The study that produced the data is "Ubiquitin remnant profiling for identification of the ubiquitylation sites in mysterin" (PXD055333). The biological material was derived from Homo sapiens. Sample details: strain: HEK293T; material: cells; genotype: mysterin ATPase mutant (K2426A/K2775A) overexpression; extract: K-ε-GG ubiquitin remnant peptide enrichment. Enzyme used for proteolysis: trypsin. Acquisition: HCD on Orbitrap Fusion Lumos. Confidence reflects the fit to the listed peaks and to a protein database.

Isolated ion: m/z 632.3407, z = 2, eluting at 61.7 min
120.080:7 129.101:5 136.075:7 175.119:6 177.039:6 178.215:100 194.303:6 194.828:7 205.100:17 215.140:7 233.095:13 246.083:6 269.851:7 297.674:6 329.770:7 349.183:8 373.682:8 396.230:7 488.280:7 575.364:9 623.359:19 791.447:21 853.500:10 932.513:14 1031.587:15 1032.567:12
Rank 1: TMVDK(+114.04)LLSSR
Est. probability: 90%
Could also be: n/a
Chemical formula: C52H94N16O18S
Precursor error: +1.2 ppm
Bonds covered: 4 of 9
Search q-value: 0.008
Source protein: Serine/threonine-protein kinase PLK1 (PLK1, P53350)
Residues: 585-594
Observed mass: 1262.667 Da
Peak assignments: 175.12 -> y1; 349.18 -> y3; 932.51 -> y7; 1031.59 -> y8; 233.10 -> b2; 205.10 -> a2